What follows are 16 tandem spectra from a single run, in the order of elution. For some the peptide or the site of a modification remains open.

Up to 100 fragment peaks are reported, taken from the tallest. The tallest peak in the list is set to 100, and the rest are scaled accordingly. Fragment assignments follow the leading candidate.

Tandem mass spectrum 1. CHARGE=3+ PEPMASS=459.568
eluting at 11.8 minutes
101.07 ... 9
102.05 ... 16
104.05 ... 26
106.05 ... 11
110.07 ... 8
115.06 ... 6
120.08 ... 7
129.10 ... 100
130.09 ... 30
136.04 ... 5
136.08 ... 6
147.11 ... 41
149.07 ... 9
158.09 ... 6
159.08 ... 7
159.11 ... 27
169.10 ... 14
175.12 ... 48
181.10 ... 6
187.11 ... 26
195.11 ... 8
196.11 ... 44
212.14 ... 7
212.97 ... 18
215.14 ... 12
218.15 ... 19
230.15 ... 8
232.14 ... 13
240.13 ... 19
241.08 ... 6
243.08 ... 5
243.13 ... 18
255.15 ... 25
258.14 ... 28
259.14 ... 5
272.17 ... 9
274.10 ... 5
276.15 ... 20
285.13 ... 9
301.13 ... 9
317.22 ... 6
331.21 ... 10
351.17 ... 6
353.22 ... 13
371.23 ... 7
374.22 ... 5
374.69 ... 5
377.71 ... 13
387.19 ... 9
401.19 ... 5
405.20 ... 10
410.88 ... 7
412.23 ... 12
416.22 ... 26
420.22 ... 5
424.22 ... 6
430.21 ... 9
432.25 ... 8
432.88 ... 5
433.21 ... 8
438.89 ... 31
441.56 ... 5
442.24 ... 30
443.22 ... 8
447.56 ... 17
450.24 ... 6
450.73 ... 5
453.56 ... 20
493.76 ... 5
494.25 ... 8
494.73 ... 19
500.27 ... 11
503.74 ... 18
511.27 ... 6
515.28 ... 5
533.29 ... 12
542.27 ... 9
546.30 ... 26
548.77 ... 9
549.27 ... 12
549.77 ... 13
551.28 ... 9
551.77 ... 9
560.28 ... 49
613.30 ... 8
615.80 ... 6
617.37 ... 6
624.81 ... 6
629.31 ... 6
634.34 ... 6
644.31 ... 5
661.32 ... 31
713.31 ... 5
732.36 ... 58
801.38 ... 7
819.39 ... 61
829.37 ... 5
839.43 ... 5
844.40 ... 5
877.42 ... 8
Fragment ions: 102.05 a(1)+ | 129.10 y(1)-H2O+ | 130.09 y(1)-NH3+ | 147.11 y(1)+ | 230.15 a(2)+ | 240.13 b(2)-H2O+ | 258.14 b(2)+ | 276.15 y(2)+ | 353.22 b(3)-H2O+ | 371.23 b(3)+ | 374.69 y(6)++ | 387.19 y(3)-H2O+ | 405.20 y(3)+ | 430.21 y(7)-H2O++ | 453.56 p-H2O+++ | 494.73 y(8)-H2O++ | 500.27 b(4)+ | 503.74 y(8)++ | 515.28 y(4)-H2O+ | 533.29 y(4)+ | 542.27 b(9)-H2O++ | 551.28 b(9)++ | 551.77 y(9)-NH3++ | 560.28 y(9)++ | 615.80 b(10)++ | 629.31 b(5)+ | 634.34 y(5)+ | 844.40 b(7)+ | 877.42 y(7)+
Candidates, best first:
1. (fo)-TKLEENTKEEK, 0.85
2. T(fo)KLEENTKEEK, 0.05

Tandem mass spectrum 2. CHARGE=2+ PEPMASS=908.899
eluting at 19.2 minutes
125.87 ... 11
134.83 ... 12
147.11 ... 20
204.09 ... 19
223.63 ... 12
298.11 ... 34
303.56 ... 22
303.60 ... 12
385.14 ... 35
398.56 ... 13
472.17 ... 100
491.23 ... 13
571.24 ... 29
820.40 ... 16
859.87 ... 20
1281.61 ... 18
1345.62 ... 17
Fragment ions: 147.11 y(1)+ | 298.11 y(2)+ | 385.14 y(3)+ | 472.17 y(4)+ | 571.24 y(5)+ | 1345.62 b(13)+
Candidates, best first:
1. VPESTKAEM(ox)DAAVSSC(triox)K, 0.40

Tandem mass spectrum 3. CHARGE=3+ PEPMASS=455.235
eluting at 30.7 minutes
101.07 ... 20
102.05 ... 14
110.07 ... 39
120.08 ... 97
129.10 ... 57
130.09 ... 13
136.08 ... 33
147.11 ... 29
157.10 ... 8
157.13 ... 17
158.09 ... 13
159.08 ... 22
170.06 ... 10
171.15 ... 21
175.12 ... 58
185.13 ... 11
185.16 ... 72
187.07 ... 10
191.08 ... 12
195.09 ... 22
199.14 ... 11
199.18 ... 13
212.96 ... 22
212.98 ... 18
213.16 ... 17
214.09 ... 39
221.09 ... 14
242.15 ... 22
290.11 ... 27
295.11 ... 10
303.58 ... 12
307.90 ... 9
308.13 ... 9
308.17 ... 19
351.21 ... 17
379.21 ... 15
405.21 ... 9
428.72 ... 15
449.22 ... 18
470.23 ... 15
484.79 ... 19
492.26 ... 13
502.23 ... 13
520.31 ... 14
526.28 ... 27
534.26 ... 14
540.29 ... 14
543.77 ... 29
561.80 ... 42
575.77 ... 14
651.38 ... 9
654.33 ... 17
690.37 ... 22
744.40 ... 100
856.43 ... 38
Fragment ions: 110.07 imm H | 120.08 imm F | 158.09 y(1)-NH3+ | 175.12 y(1)+ | 185.16 a(2)+ | 213.16 b(2)+ | 428.72 y(7)++ | 449.22 p-NH3+++ | 470.23 y(8)-CH4SO++ | 502.23 y(8)++ | 540.29 y(4)+ | 543.77 y(9)-CH4SO++ | 575.77 y(9)++ | 654.33 y(5)+ | 856.43 y(7)+
Candidates, best first:
1. IVFM(ox)TTNHIDR isolated at M+1, 0.99

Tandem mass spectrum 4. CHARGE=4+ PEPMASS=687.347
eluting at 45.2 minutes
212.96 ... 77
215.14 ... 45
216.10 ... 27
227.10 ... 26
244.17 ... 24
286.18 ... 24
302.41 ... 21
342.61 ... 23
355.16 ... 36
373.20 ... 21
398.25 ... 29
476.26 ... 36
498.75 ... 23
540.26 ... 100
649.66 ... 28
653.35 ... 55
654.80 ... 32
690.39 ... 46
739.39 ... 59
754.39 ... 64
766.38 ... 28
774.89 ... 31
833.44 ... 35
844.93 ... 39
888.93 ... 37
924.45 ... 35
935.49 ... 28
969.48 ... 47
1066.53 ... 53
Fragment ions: 215.14 int TL | 216.10 int SQ | 227.10 int PE | 355.16 int PEQ | 398.25 b(3)+ | 476.26 y(4)-CH4SO+ | 540.26 y(4)+ | 653.35 y(5)+ | 690.39 y(6)-CH4SO+ | 754.39 y(6)+ | 766.38 b(14)-NH3++ | 774.89 b(14)++ | 888.93 b(16)++ | 924.45 b(8)+ | 969.48 y(8)+ | 1066.53 b(10)+
Candidates, best first:
1. RLQGPEENAAKPEQVESQTLAM(ox)FR isolated at M+1, 0.90

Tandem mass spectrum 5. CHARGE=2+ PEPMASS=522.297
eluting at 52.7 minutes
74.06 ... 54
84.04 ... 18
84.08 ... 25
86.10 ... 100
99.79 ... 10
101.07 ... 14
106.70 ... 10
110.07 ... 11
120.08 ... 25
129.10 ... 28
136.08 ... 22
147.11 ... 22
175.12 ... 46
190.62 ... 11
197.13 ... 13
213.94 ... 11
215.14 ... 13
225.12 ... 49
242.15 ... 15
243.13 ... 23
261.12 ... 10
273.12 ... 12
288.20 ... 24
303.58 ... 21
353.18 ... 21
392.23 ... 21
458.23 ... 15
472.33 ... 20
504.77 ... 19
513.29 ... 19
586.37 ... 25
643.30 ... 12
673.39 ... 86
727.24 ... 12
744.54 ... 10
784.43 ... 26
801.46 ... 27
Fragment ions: 74.06 imm T | 84.04 imm Q-NH3 | 86.10 imm L/I | 101.07 imm Q | 175.12 y(1)+ | 215.14 a(2)+ | 225.12 b(2)-H2O+ | 243.13 b(2)+ | 273.12 int SNA | 288.20 y(2)+ | 353.18 b(3)-H2O+ | 392.23 y(7)-H2O++ | 458.23 b(4)+ | 472.33 y(4)+ | 513.29 p-H2O++ | 586.37 y(5)+ | 643.30 b(6)+ | 673.39 y(6)+ | 784.43 y(7)-NH3+ | 801.46 y(7)+
Candidates, best first:
1. (fo)-LTQSNAILR, 0.90

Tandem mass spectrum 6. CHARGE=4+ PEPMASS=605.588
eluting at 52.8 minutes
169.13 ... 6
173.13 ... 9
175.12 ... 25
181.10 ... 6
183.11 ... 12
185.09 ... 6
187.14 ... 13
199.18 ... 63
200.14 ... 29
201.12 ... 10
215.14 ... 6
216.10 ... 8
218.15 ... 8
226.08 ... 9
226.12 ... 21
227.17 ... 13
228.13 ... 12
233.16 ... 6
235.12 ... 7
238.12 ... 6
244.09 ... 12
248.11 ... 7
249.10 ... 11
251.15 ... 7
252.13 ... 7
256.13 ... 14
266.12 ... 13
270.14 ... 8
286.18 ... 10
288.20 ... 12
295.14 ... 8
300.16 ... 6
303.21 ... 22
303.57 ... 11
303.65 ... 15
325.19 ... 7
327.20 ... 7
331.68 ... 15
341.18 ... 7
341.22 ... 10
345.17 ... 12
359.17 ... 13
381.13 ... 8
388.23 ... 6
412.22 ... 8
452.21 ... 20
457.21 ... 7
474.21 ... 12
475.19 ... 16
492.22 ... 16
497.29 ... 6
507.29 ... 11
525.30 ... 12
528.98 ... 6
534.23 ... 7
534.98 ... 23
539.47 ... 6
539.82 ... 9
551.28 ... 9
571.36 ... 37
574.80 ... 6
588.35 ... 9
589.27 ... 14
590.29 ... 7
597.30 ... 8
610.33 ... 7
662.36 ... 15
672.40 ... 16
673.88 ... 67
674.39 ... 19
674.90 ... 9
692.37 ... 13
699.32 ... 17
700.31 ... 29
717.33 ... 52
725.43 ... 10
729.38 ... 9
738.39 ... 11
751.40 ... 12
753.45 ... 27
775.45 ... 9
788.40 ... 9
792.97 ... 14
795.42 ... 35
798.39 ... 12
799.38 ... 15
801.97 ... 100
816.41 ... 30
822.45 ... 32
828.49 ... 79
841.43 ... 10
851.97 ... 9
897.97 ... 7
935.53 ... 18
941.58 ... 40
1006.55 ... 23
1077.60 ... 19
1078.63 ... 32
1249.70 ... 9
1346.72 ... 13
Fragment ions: 173.13 int TV-CO | 175.12 y(1)+ | 183.11 int TV-H2O | 200.14 int QV-CO | 201.12 int TV | 226.12 int PQ | 228.13 int QV | 235.12 int HP | 238.12 int PGT-H2O | 248.11 b(2)-H2O+ | 249.10 b(2)-NH3+ | 251.15 int LH | 256.13 int PGT | 266.12 b(2)+ | 286.18 y(5)++ | 288.20 y(2)+ | 295.14 b(5)++ | 325.19 int PQV | 345.17 b(3)-H2O+ | 359.17 b(6)++ | 412.22 int PGTVG | 452.21 int PEPQ | 474.21 b(4)-H2O+ | 475.19 b(4)-NH3+ | 492.22 b(4)+ | 525.30 int PGTVGL | 534.98 y(16)+++ | 539.82 y(10)++ | 551.28 int PEPQV | 571.36 y(5)+ | 589.27 b(5)+ | 672.40 y(6)+ | 699.32 b(6)-H2O+ | 700.31 b(6)-NH3+ | 717.33 b(6)+ | 753.45 y(15)++ | 792.97 y(16)-H2O++ | 798.39 b(7)-H2O+ | 801.97 y(16)++ | 816.41 b(7)+ | 828.49 y(8)+ | 941.58 y(9)+ | 1078.63 y(10)+
Candidates, best first:
1. QHPEPQVPGTVGLHLGVTPSVIR isolated at M+1, 0.99

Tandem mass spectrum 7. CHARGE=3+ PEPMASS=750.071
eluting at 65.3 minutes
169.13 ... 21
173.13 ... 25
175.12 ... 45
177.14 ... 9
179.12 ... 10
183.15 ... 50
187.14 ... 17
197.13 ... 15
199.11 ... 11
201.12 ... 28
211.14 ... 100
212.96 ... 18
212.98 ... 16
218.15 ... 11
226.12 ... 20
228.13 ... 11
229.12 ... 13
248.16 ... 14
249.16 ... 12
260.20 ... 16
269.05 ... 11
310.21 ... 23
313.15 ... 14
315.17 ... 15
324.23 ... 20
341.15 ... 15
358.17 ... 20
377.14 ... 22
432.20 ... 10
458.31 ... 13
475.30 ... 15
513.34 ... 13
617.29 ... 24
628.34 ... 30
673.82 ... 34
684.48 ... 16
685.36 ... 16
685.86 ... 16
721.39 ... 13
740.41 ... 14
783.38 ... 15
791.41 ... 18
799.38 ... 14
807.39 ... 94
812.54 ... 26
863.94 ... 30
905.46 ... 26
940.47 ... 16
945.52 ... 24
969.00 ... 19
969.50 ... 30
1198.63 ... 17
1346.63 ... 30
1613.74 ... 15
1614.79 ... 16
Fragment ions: 175.12 y(1)+ | 226.12 b(2)-NH3+ | 341.15 b(3)-NH3+ | 358.17 b(3)+ | 458.31 y(4)+ | 475.30 y(8)++ | 684.48 y(6)+ | 812.54 y(7)+ | 945.52 y(17)++
Candidates, best first:
1. KNDPQSITADDLHQLLIVAR isolated at M+1, 0.80
2. KNDPQ(deam)SITADDLHQLLIVAR, 0.05

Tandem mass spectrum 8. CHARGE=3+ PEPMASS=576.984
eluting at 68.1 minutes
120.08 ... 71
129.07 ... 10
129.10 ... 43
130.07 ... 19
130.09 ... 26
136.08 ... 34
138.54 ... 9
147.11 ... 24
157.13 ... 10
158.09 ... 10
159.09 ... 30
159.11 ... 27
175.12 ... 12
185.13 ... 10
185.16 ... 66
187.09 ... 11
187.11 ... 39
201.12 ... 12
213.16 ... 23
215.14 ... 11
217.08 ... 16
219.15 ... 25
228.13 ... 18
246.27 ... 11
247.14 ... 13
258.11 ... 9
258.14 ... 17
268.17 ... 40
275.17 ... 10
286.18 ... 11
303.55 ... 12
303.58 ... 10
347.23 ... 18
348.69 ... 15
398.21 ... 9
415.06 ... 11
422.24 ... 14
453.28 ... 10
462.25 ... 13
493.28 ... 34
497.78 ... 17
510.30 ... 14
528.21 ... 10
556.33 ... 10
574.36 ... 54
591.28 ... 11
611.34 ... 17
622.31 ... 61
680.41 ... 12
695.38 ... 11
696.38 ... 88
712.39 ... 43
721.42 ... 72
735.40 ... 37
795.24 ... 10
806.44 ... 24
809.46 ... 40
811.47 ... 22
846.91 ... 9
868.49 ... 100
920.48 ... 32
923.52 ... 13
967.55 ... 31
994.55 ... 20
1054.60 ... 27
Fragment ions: 120.08 imm F | 129.10 y(1)-H2O+ | 130.09 y(1)-NH3+ | 147.11 y(1)+ | 159.09 imm W | 228.13 int VAG | 247.14 y(4)++ | 258.14 y(2)-NH3+ | 268.17 int PVA | 275.17 y(2)+ | 348.69 b(7)++ | 422.24 y(3)+ | 453.28 b(5)+ | 462.25 b(9)++ | 493.28 y(4)+ | 497.78 b(10)++ | 510.30 b(6)+ | 622.31 y(5)+ | 696.38 b(7)+ | 735.40 y(6)+ | 806.44 y(7)+ | 809.46 b(8)+ | 920.48 y(8)+ | 923.52 b(9)+ | 994.55 b(10)+
Candidates, best first:
1. KGPVAGWINALEAFQK, 0.99

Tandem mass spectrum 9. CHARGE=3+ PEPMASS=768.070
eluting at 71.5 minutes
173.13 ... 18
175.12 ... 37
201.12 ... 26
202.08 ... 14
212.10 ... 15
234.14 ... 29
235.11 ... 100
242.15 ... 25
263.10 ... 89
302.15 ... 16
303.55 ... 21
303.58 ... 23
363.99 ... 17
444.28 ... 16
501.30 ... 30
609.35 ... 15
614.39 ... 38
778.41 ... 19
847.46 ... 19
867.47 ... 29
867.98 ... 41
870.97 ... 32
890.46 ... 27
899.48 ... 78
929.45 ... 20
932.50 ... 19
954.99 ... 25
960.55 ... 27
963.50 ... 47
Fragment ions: 173.13 int LS-CO | 201.12 int LS | 234.14 y(2)+ | 235.11 a(2)+ | 242.15 y(5)-H2O++ | 263.10 b(2)+ | 444.28 y(4)+ | 501.30 y(5)+ | 614.39 y(6)+ | 870.97 y(15)++ | 890.46 y(16)-H2O++ | 899.48 y(16)++ | 929.45 b(16)++ | 954.99 y(17)-NH3++ | 963.50 y(17)++
Candidates, best first:
1. DFLQGPVREELM(ox)QQLGPLSK isolated at M+1, 0.90

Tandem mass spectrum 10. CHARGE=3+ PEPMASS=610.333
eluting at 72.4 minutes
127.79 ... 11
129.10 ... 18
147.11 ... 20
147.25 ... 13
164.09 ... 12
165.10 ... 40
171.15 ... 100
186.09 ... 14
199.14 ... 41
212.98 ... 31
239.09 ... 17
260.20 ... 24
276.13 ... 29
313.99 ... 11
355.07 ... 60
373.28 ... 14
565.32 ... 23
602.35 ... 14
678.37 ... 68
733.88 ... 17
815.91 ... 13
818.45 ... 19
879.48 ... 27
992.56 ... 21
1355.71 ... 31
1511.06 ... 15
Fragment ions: 129.10 y(1)-H2O+ | 147.11 y(1)+ | 171.15 a(2)+ | 199.14 b(2)+ | 260.20 y(2)+ | 276.13 int FQ | 373.28 y(3)+ | 565.32 y(9)++ | 678.37 y(11)++ | 733.88 y(12)-NH3++ | 879.48 y(7)+ | 992.56 y(8)+ | 1355.71 y(11)+
Candidates, best first:
1. VVFQPEHISFE(me)ELLK, 0.45
2. VVFQPEHISFEE(me)LLK, 0.45

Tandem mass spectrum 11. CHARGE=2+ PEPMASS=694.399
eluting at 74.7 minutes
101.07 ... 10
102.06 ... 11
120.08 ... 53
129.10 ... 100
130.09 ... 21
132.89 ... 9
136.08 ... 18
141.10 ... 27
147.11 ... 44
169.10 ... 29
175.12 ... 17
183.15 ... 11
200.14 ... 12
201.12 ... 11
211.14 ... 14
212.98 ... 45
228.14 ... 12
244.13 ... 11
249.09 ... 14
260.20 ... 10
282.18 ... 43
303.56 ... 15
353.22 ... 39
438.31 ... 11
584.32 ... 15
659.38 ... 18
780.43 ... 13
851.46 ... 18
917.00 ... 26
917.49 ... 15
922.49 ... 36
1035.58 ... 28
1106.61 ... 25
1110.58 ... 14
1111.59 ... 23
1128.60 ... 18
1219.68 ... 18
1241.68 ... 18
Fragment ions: 101.07 imm Q | 129.10 y(1)-H2O+ | 130.09 y(1)-NH3+ | 141.10 a(2)+ | 147.11 y(1)+ | 169.10 b(2)+ | 183.15 int PL-CO | 211.14 int PL | 260.20 y(2)+ | 282.18 b(3)+ | 353.22 b(4)+ | 780.43 y(7)+ | 851.46 y(8)+ | 922.49 y(9)+ | 1035.58 y(10)+ | 1106.61 y(11)+ | 1110.58 b(12)-H2O+ | 1111.59 b(12)-NH3+ | 1128.60 b(12)+ | 1219.68 y(12)+ | 1241.68 b(13)+
Candidates, best first:
1. APLAIAAAVEQALK + a sodium ion in place of a proton (+21.982 Da) (site open), 0.90

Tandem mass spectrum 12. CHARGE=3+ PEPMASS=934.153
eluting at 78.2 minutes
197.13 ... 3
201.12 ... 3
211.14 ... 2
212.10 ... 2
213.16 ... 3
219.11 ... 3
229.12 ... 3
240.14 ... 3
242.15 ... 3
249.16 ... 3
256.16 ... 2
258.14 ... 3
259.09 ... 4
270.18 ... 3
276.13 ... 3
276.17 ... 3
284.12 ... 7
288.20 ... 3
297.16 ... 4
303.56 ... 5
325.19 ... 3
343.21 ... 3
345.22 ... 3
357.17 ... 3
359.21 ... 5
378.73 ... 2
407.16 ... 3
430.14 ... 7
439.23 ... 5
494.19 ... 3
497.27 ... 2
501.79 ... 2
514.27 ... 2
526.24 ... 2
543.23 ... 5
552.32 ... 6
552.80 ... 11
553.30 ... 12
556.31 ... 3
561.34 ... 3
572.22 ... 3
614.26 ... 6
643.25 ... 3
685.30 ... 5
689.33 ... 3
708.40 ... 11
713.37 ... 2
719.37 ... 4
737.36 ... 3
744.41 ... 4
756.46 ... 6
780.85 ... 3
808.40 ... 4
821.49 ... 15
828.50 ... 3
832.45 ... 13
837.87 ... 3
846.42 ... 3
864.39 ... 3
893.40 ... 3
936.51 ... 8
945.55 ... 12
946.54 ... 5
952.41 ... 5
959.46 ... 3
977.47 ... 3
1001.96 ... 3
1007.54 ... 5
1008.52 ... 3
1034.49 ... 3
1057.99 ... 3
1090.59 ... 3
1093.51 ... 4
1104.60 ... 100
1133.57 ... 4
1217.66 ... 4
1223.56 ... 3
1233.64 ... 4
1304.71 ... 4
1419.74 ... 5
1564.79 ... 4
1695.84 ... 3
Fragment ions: 201.12 int SI | 211.14 int IP | 213.16 int VI | 229.12 int DL | 258.14 int EK | 270.18 int LGV | 276.17 y(2)+ | 284.12 int PAD | 357.17 int ADLG | 439.23 y(3)+ | 501.79 b(10)++ | 552.32 y(4)+ | 552.80 y(10)++ | 553.30 y(10)++ M+1 | 556.31 b(6)+ | 708.40 y(6)+ | 719.37 b(7)+ | 821.49 y(7)+ | 832.45 b(8)+ | 936.51 y(8)+ | 945.55 b(9)+ | 1007.54 y(9)+ | 1104.60 y(10)+ | 1233.64 b(13)+ | 1304.71 y(12)+ | 1419.74 y(13)+ | 1695.84 b(17)+
Candidates, best first:
1. AAEKGVYIIGSSGFDSIPADLGVIYTR isolated at M+1, 0.99

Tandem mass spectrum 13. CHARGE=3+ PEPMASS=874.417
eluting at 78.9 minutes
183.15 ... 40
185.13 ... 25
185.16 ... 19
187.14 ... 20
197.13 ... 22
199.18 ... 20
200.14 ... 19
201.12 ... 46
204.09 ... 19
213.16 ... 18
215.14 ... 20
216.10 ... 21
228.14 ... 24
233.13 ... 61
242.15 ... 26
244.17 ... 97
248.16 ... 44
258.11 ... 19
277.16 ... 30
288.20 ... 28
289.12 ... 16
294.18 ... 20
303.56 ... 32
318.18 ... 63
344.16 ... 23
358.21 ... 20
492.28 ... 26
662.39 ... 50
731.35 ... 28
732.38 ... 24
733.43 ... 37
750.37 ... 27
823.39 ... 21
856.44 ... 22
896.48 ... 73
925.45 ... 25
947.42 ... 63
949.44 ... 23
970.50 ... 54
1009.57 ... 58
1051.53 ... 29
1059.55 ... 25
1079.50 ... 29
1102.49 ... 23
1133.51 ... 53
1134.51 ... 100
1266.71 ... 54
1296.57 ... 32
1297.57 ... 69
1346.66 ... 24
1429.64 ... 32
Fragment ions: 201.12 b(2)+ | 242.15 int AGI | 248.16 y(2)+ | 294.18 y(5)-H2O++ | 358.21 y(7)-H2O++ | 492.28 y(4)+ | 662.39 y(6)+ | 733.43 y(7)+ | 896.48 y(8)+ | 1009.57 y(9)+ | 1266.71 y(12)+
Candidates, best first:
1. TVDGMQEEGM(ox)PYTGVLYAGIMLTK isolated at M+1, 0.50
2. TVDGM(ox)QEEGMPYTGVLYAGIMLTK isolated at M+1, 0.40

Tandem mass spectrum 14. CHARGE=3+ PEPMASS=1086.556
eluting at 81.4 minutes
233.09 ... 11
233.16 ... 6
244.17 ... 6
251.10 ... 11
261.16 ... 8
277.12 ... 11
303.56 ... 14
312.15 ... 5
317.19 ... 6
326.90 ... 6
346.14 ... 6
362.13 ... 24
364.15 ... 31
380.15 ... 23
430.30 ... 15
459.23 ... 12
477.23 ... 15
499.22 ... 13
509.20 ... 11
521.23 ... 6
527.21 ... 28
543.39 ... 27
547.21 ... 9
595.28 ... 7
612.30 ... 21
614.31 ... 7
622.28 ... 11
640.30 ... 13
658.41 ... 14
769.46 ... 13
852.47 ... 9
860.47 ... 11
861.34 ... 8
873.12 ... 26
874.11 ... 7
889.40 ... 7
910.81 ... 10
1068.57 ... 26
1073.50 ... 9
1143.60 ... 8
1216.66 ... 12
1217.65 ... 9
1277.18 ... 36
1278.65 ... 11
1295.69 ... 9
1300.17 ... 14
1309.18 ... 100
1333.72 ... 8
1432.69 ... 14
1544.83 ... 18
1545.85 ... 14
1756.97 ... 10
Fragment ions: 233.09 b(2)-H2O+ | 233.16 int FL-CO | 251.10 b(2)+ | 261.16 int FL | 277.12 int EF | 346.14 int SEF-H2O | 362.13 b(3)-H2O+ | 364.15 int SEF | 380.15 b(3)+ | 430.30 y(4)+ | 477.23 int SEFL | 499.22 a(4)+ | 509.20 b(4)-H2O+ | 527.21 b(4)+ | 543.39 y(5)+ | 612.30 a(5)+ | 622.28 b(5)-H2O+ | 640.30 b(5)+ | 658.41 y(6)+ | 860.47 y(8)+ | 1143.60 y(21)++ | 1216.66 y(11)+ | 1300.17 y(24)-H2O++ | 1309.18 y(24)++ | 1544.83 y(14)+ | 1756.97 y(16)+
Candidates, best first:
1. YSEFLPSM(ox)QSAQDLVTQVDKLSDDIGLLK isolated at M+1, 0.90

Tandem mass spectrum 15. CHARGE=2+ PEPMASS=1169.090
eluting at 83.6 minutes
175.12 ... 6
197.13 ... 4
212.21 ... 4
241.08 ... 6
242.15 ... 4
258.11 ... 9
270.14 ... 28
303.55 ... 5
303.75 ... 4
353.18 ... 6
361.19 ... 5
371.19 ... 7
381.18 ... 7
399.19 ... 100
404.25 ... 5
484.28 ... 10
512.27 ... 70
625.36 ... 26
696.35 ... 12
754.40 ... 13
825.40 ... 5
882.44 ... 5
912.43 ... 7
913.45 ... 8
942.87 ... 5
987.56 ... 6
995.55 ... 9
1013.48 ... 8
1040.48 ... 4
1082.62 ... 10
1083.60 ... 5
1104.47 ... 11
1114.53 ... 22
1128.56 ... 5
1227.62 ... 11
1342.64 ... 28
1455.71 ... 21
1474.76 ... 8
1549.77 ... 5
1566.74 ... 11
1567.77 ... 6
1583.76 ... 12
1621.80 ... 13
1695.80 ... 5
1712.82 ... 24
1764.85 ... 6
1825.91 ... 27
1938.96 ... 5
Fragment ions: 242.15 a(2)+ | 258.11 int QE | 270.14 b(2)+ | 371.19 a(3)+ | 381.18 b(3)-H2O+ | 399.19 b(3)+ | 404.25 y(3)+ | 484.28 a(4)+ | 512.27 b(4)+ | 625.36 b(5)+ | 696.35 y(5)+ | 754.40 b(6)+ | 825.40 y(6)+ | 912.43 y(7)+ | 913.45 y(15)++ | 995.55 b(8)+ | 1013.48 y(8)+ | 1114.53 y(9)+ | 1227.62 y(10)+ | 1342.64 y(11)+ | 1455.71 y(12)+ | 1566.74 y(13)-NH3+ | 1583.76 y(13)+ | 1695.80 y(14)-NH3+ | 1712.82 y(14)+ | 1825.91 y(15)+ | 1938.96 y(16)+
Candidates, best first:
1. (fo)-IQEIIEQLDITTSEYEKEK, 0.90

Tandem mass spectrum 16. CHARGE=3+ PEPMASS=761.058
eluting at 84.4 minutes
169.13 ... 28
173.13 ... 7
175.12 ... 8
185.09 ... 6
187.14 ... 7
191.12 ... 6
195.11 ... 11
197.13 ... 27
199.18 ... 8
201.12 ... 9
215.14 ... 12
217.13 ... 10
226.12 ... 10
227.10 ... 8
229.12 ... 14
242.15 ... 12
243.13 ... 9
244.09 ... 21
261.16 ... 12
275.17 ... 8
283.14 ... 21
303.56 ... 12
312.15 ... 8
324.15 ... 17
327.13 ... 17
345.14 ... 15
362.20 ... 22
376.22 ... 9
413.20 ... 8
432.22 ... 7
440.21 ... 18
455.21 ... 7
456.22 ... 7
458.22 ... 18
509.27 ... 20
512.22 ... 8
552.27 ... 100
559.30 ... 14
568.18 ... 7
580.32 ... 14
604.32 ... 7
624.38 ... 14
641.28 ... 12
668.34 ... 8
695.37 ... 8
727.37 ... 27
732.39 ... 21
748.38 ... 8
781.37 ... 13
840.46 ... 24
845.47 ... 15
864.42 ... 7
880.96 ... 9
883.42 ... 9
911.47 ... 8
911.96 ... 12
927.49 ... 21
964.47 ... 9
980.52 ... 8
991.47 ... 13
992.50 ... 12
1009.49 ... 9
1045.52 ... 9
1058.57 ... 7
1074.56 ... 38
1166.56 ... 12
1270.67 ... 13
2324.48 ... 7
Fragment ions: 244.09 b(2)+ | 261.16 y(2)+ | 312.15 int DPV | 324.15 int PPE | 327.13 b(3)-H2O+ | 345.14 b(3)+ | 362.20 y(3)+ | 440.21 b(4)-H2O+ | 458.22 b(4)+ | 509.27 y(4)+ | 552.27 int PPELD | 580.32 y(5)+ | 727.37 y(6)+ | 781.37 b(7)+ | 840.46 y(7)+ | 911.47 y(16)++ | 911.96 y(16)++ M+1 | 927.49 y(8)+ | 991.47 b(9)-H2O+ | 1009.49 b(9)+ | 1074.56 y(9)+ | 1270.67 y(11)+
Candidates, best first:
1. QDTIPPELDPVFSLFAFTNK isolated at M+2, 0.99

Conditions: The sample was sourced from Bos taurus. Conditions of this sample: strain: German Holstein; material: kidney cortex and medulla; medium: total mixed ration, 15% crude protein. Protease: trypsin. Data were collected on Q Exactive HF.